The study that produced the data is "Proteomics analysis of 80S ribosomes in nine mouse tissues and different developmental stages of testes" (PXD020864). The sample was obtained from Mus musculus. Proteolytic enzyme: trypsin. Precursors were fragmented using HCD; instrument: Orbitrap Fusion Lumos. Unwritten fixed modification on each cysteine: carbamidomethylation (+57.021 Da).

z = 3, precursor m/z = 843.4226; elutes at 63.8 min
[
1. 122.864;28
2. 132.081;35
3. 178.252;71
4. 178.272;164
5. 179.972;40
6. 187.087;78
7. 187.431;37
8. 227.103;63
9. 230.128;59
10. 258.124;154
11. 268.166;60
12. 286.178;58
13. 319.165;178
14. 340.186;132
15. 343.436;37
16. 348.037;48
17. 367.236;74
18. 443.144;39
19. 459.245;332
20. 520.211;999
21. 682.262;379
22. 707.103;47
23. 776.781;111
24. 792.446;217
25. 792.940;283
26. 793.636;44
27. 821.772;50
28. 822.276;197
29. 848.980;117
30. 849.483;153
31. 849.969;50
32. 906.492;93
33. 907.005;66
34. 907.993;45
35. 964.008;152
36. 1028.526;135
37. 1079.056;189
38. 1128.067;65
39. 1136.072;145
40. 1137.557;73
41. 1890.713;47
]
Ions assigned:
  230.128 a2+
  258.124 b2+
  848.980 y16++
  849.483 y16++ M+1
  906.492 y17++
  964.008 y18++
  1028.526 y19++
  1079.056 y20++
  1136.072 y21++
Best candidate: AWNTEDDLPVYLARPGSAAQTPR, fairly high
Theoretical neutral mass: 2527.2455 Da; Protein's organism: Mus musculus